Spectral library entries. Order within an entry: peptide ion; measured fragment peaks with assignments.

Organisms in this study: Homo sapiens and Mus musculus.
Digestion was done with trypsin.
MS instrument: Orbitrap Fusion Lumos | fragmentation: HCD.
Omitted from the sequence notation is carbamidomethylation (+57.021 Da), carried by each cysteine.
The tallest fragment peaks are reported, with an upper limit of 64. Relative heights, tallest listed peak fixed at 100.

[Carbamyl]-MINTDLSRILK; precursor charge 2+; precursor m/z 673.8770
147.06 25 a1
147.11 21 y1
148.00 5
175.05 55 b1
178.28 7
216.10 5 int. NT
217.14 16
226.12 4
228.13 9 int. IN
245.13 7
260.20 13 y2
284.20 5
288.14 18 b2
331.13 4 int. NTD
359.18 7
373.28 4 y3
402.18 7 b3
444.21 5 int. INTD
473.29 8 y8 2+
478.74 7 b8-H2O 2+
503.23 7 b4
521.31 7 y9-H2O 2+
521.80 8 y9-NH3 2+
529.38 6 y4
530.31 33 y9 2+
577.85 6 y10-H2O 2+
578.34 9 y10-NH3 2+
586.85 57 y10 2+
614.39 4
616.41 18 y5
643.37 6
643.86 10
652.37 69
656.36 4
656.85 7
664.87 13 precursor-H2O 2+
665.36 55 precursor-NH3 2+
723.35 5
729.50 32 y6
756.29 4
800.43 5
808.43 4
808.68 6
808.93 6
844.52 42 y7
913.51 8
927.56 4 y8-H2O
931.52 5
945.57 56 y8
974.47 11 b8
993.48 12
1026.59 4
1041.60 10 y9-H2O
1042.59 21 y9-NH3
1044.56 4
1059.61 100 y9
1064.52 11
1070.57 5
1087.56 18 b9
1155.67 6 y10-NH3
1157.63 6
1172.69 25 y10
1183.63 5
1200.64 24 b10
Confidence in the match: 90%

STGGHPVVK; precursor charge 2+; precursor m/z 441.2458
143.08 23
147.11 27 y1
147.16 5
156.08 9
156.78 6
157.10 6
161.09 29 a2
161.32 6
166.92 6
178.05 10
178.28 65
185.09 6
186.20 6
189.09 34 b2
192.26 5
202.54 7
202.83 6
203.65 6
204.42 6
214.12 28
235.12 7
245.05 6
246.18 23 y2
252.11 12 int. GGH
255.08 11
255.12 41
259.04 7
289.56 7
296.20 7 int. PVV
347.21 17 y7 2+
369.01 13
370.87 7
381.03 12
394.22 7
397.73 19 y8 2+
412.19 15
423.16 26
448.23 14
473.70 7
547.30 22
579.36 12 y5
636.31 16 b7
636.38 14 y6
665.28 13
675.07 7
676.85 7
681.73 9
693.40 100 y7
734.37 7
794.44 8 y8
Confidence in the match: 99%

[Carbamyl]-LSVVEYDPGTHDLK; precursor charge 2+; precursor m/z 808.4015
147.11 3 y1
147.98 2
147.99 3
147.99 7
148.00 6
148.01 4
157.10 5 b1
159.11 3 int. SV-CO
171.15 3 int. VV-CO
178.27 4
178.28 6
187.11 4 int. SV
199.14 3 int. VV
201.12 6 int. VE-CO
226.12 16 b2-H2O
229.12 6 int. VE
244.13 18 b2
260.20 6 y2
282.18 4
286.18 3 int. SVV
297.19 7
301.15 3
315.20 5 a3
325.19 46 b3-H2O
343.20 34 b3
375.22 3 y3
415.22 4 int. SVVE
442.27 21 b4
468.76 3
469.26 4
469.76 7
507.21 3 int. VEYD
508.22 7 int. PGTHD
512.28 5 y4
521.59 3
521.93 4
535.28 4
571.31 6 b5
621.30 5 b11 2+
635.35 4
637.81 3
668.84 4
670.35 3 y6
686.85 2 y12 2+
749.40 6 y7-H2O
767.40 100 y7
781.89 16
786.90 3
812.75 3
829.90 4
838.43 4
882.43 15 y8
895.94 4
896.44 5
922.93 3
938.52 3
1014.42 4
1045.49 29 y9
1156.53 7 y10-H2O
1174.54 39 y10
1273.60 34 y11
1315.72 10
1372.67 3 y12
1459.70 4 y13
Confidence in the match: 90%